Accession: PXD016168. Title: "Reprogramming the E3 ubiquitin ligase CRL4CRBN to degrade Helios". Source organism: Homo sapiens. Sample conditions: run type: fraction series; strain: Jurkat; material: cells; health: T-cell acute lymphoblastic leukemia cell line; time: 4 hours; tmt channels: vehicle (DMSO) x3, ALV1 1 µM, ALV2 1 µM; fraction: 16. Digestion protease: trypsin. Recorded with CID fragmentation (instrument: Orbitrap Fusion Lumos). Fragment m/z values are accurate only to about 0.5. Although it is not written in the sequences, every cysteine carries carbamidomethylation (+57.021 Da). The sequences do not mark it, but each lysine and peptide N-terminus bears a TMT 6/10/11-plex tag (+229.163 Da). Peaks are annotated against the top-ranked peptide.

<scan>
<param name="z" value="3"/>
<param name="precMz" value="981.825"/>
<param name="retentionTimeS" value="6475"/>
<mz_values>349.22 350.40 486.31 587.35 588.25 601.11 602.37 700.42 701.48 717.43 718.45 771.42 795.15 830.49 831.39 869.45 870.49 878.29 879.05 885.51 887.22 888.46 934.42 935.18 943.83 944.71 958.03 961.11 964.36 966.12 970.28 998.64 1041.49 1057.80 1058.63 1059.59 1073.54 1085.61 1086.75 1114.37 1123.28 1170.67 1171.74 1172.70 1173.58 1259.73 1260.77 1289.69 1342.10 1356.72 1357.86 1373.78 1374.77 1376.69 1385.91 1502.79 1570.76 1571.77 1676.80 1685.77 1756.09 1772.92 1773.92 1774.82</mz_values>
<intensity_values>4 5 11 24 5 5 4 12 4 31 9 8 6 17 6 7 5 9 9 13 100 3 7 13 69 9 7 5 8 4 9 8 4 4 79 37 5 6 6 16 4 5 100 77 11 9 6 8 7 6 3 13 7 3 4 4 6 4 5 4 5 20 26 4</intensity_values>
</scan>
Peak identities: y3 = 349.22; y4 = 486.31; y5 = 587.35; y6 = 700.42; y7 = 771.42; y8 = 885.51; y9 = 998.64; y10 = 1085.61; y11 = 1172.70; y12 = 1259.73; y13 = 1373.78; y15(2+) = 795.15; y17 = 1772.92; y17(2+) = 887.22; y18(2+) = 943.83; y20(2+) = 1057.80; y21(2+) = 1114.37; b4 = 602.37; b5 = 717.43; b6 = 830.49; b8 = 1058.63; y13-NH3 = 1356.72; b9 or y22(2+) = 1171.74; y5+i = 588.25; y6+i = 701.48; b5+i = 718.45; b6+i = 831.39; b8+i = 1059.59; y11+i = 1173.58; y12+i = 1260.77; y13-NH3+i = 1357.86; y13+i = 1374.77; y17+i = 1773.92
Assignment: NNSGDILDIPSSQNSSSLNALTHSSR [0.99]
Modifications: only the fixed ones; Backbone bonds with an ion: 17 of 25; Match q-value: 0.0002; Measured neutral mass: 2942.453 Da; Residues the ladder does not order: N1-G4, L7-D8, P10-S11, S12-Q13, S24-R26